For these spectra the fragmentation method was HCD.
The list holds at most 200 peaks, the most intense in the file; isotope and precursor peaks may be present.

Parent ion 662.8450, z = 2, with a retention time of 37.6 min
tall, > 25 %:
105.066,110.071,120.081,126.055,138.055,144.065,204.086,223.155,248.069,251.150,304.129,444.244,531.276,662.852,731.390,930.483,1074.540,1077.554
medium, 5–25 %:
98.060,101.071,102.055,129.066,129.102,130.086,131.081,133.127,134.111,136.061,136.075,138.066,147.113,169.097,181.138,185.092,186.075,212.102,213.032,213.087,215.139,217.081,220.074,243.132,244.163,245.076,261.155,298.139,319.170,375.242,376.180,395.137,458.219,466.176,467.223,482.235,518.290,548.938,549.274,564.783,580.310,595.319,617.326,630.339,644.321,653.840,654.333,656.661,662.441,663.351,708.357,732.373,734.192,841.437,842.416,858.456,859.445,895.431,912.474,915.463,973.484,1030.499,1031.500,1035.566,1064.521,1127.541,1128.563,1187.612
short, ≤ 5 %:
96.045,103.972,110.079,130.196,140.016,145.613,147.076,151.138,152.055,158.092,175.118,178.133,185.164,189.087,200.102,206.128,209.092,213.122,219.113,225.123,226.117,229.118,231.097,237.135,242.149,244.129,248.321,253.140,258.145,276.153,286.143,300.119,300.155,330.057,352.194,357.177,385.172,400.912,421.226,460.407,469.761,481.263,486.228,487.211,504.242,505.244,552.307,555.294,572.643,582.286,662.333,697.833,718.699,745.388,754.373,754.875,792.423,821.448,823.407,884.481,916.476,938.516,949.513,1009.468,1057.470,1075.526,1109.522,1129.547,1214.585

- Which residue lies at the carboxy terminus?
  It is lysine (K).

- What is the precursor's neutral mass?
  Result 1323.675 Da; calc: (m/z − 1.00728) × 2.

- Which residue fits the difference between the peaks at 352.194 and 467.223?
  That is a gap of 115.029, so it matches aspartate (D) (residue mass 115.027).

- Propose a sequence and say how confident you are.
  HLTDIQLQDNK - 99%

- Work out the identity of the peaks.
  * 110.07 = Imm-H
* 251.15 = b2
* 223.16 = a2
* 1074.54 = y9
* 261.16 = y2
* 129.10 = y1-H2O
* 653.84 = precursor-H2O²⁺
* 708.36 = b6
* 101.07 = Imm-Q
* 147.11 = y1
* 1187.61 = y10
* 654.33 = precursor-NH3²⁺
* 841.44 = y7-NH3
* 467.22 = b4
* 858.46 = y7
* 1064.52 = b9
* 580.31 = b5
* 376.18 = y3
* 130.09 = y1-NH3
* 973.48 = y8
* 617.33 = y5
* 949.51 = b8
* 487.21 = y4-NH3
* 421.23 = y7-NH3²⁺
* 357.18 = internal-DIQ
* 352.19 = b3
* 486.23 = y4-H2O
* 244.13 = y2-NH3
* 821.45 = b7
* 745.39 = y6
* 504.24 = y4
* 300.16 = y5-H2O²⁺